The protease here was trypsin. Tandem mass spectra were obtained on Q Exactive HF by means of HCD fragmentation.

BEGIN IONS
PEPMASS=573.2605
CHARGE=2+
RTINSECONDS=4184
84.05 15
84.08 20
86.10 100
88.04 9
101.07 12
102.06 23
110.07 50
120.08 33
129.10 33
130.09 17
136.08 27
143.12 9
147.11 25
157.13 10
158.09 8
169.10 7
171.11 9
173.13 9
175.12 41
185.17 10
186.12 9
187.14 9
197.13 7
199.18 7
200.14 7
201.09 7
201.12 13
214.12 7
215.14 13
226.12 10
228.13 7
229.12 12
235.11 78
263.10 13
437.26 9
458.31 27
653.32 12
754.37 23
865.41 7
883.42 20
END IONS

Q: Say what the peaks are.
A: y1+ at 175.12, y5+ at 653.32, y6+ at 754.37, y7+ at 883.42, b2+ at 263.10, y1-NH3+ at 158.09, y7-H2O+ at 865.41, a1+ at 88.04, a2+ at 235.11, imm(E-H2O) at 84.05, imm(E) at 102.06, imm(F) at 120.08, imm(Y) at 136.08

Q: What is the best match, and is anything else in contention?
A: DFETSEYVR
Estimated probability: 99%

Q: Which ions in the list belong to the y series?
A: y1, y5, y6 and y7.

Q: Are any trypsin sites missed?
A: None were missed.